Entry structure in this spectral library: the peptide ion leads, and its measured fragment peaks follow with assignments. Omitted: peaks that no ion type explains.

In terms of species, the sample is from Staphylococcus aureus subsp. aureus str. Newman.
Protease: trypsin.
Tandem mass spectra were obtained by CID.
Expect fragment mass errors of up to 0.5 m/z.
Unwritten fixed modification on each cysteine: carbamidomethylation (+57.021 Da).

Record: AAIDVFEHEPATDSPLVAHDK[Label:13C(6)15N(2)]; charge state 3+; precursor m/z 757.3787
1008.26: 100 [y18++]
901.20: 87 [y16++]
710.20: 70 [y19+++]
787.54: 55 [y7]
874.57: 35 [y8]
1064.83: 34 [y19++]
733.69: 33 [b14-H2O++ or y20+++]
630.20: 32 [y12++]
950.69: 32 [y17++]
742.75: 30 [b14++]
989.60: 29 [y9]
788.53: 25 [y7 isotope]
1012.60: 23 [b9]
641.57: 22 [b12++]
827.73: 22 [y15++]
478.31: 20 [y4]
1180.74: 19 [b11]
437.83: 18 [y8++]
699.05: 18 [b13++]
632.41: 14 [b12-H2O++]
1013.66: 13 [b9 isotope]
577.43: 13 [y5]
990.62: 10 [y9 isotope]
883.59: 10 [b8]
781.96: 9 [b15-H2O++]
1090.70: 9 [y10]
847.52: 8 [b16++]
1258.77: 8 [y12]
1181.67: 7 [b11 isotope]
545.76: 7 [y10++]
1161.78: 6 [y11]
371.18: 6 [b4]
762.87: 6 [y14++]
470.33: 6 [b5]
1281.79: 6 [b12]
How sure: confident